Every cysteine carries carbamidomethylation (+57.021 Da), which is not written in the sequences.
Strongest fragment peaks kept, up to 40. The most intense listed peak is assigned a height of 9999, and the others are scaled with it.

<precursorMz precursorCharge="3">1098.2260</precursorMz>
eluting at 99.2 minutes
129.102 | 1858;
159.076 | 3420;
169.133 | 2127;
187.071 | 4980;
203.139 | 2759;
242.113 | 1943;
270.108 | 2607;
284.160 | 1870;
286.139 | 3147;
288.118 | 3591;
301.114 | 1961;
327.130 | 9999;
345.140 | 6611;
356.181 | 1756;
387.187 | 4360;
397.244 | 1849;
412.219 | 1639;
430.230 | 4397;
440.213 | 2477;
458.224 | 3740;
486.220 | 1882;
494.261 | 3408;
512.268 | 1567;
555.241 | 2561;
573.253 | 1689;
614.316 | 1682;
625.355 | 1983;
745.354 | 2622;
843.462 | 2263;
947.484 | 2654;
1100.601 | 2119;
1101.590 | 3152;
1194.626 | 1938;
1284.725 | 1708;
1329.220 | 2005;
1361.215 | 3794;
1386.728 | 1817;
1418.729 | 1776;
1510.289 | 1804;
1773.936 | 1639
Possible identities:
1) DATGIDPVSLIAFDKVVM(ox)TADAVKQVEEMLA: low
Observed mass: 3291.656 Da
Ions assigned: 327.13 [b4-18], 345.14 [b4], 187.07 [b2], 430.23 [a5], 387.19 [internal TGID], 458.22 [b5], 288.12 [b3], 159.08 [a2], 286.14 [internal GID], 203.14 [y2], 947.48 [y8], 270.11 [b3-18], 555.24 [b6-18], 440.21 [b5-18], 486.22 [internal QVEE], 284.16 [internal PVS], 397.24 [internal PVSL], 573.25 [b6]

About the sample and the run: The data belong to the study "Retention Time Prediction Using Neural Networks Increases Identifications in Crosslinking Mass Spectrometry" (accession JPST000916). The specimen is from Escherichia coli. The sample: material: Fanconi anaemia monoubiquitin ligase complex; extract: SCX fractionation; fraction: SCX 25 to 28. The peptides result from digestion with trypsin. Mass spectrometer: Q Exactive.